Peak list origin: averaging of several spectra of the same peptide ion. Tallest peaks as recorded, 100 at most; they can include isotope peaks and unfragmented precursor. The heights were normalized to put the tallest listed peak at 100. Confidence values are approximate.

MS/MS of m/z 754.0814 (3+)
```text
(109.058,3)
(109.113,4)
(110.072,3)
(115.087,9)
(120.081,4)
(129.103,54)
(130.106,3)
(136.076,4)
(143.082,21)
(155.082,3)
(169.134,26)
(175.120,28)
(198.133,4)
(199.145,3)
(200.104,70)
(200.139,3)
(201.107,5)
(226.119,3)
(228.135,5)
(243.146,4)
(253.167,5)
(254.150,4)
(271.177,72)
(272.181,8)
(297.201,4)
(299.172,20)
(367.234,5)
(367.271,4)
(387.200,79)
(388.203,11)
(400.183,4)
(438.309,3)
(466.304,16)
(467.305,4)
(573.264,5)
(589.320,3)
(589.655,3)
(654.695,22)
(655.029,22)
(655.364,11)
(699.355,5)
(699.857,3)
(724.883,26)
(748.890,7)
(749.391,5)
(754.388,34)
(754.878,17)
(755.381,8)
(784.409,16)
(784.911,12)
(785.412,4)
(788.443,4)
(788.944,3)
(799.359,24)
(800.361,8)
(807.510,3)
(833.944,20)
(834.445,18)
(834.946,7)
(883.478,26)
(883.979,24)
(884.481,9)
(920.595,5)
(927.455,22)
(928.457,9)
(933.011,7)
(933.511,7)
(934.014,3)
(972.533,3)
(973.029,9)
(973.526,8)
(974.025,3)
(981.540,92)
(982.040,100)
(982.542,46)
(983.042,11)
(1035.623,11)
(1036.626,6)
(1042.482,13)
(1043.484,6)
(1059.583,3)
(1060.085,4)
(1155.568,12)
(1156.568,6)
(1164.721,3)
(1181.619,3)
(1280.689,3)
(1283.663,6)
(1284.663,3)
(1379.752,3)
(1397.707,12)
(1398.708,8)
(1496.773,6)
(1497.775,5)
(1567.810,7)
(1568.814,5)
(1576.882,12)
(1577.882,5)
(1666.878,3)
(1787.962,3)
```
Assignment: AAGVPVVVAVNKIDKPEADPDR
Assignment confidence: 99%
Mods: none | Matched intensity: 74% | Residues the ladder does not order: P16-E17, A18-D19, P20-D21
Marked peaks: 115.087 -> a2 | 143.082 -> b2 | 175.120 -> y1 | 199.145 -> internal-VV | 200.104 -> b3 | 201.107 -> b3 iso1 | 228.135 -> internal-AGV | 243.146 -> internal-NK | 254.150 -> internal-GVP | 271.177 -> a4 | 272.181 -> a4 iso1 | 299.172 -> b4 | 387.200 -> y3 | 388.203 -> y3 iso1 | 400.183 -> y7²⁺ | 466.304 -> internal-PVVVA | 467.305 -> internal-PVVVA iso1 | 573.264 -> y5 | 699.355 -> y12²⁺ | 699.857 -> y12²⁺ iso1 | 748.890 -> y13²⁺ | 749.391 -> y13²⁺ iso1 | 784.409 -> y14²⁺ | 784.911 -> y14²⁺ iso1 | 785.412 -> y14²⁺ iso2 | 799.359 -> y7 | 800.361 -> y7 iso1 | 833.944 -> y15²⁺ | 834.445 -> y15²⁺ iso1 | 834.946 -> y15²⁺ iso2 | 883.478 -> y16²⁺ | 883.979 -> y16²⁺ iso1 | 884.481 -> y16²⁺ iso2 | 927.455 -> y8 | 928.457 -> y8 iso1 | 933.011 -> y17²⁺ | 933.511 -> y17²⁺ iso1 | 934.014 -> y17²⁺ iso2 | 972.533 -> y18-H2O²⁺ | 973.029 -> y18-NH3²⁺ | 973.526 -> y18-NH3²⁺ iso1 | 974.025 -> y18-NH3²⁺ iso2 | 981.540 -> y18²⁺ | 982.040 -> y18²⁺ iso1 | 982.542 -> y18²⁺ iso2 | 983.042 -> y18²⁺ iso3 | 1042.482 -> y9 | 1043.484 -> y9 iso1 | 1059.583 -> y20²⁺ | 1060.085 -> y20²⁺ iso1 | 1155.568 -> y10 | 1156.568 -> y10 iso1 | 1283.663 -> y11 | 1284.663 -> y11 iso1 | 1397.707 -> y12 | 1398.708 -> y12 iso1 | 1496.773 -> y13 | 1497.775 -> y13 iso1 | 1567.810 -> y14 | 1568.814 -> y14 iso1 | 1666.878 -> y15

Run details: The sample analysed here came from Escherichia coli. Fragmentation used: HCD.